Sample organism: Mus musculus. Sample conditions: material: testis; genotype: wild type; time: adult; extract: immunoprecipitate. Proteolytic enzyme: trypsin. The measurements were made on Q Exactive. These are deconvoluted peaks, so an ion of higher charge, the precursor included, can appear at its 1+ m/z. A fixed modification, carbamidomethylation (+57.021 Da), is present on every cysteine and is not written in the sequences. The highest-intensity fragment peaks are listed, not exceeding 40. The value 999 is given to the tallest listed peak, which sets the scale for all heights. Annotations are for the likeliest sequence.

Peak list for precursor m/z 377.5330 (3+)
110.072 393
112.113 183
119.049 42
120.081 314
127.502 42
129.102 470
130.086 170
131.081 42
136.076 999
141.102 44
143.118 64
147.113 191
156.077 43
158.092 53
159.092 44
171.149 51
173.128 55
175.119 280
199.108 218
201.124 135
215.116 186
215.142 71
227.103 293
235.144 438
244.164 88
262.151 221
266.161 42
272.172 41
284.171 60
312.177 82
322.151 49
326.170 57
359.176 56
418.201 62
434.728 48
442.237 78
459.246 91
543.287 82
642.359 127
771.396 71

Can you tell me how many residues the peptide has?
10 residues long.

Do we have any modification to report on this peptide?
No modification to report.

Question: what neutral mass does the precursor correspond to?
It is 1129.577 Da, since (m/z − 1.00728) × 3 gives that value.

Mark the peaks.
y_1 at 147.113, y_2 at 284.171, y_4 at 442.237, y_5 at 543.287, y_6 at 642.359, y_7 at 771.396, y_8++ at 434.728, y_1-H2O at 129.102, y_1-NH3 at 130.086, y_2-H2O at 266.161, a_2 at 235.144, internal VT-CO at 173.128, internal PE-CO at 199.108, internal VT at 201.124, internal PE at 227.103, internal VPE at 326.170, imm. H at 110.072, imm. Y at 136.076

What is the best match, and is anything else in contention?
YVPEVTGTHK [99%]

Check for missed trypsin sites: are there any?
None were missed.

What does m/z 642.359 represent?
m/z 642.359, ion y_6, the last 6 residues (VTGTHK), charge 1+.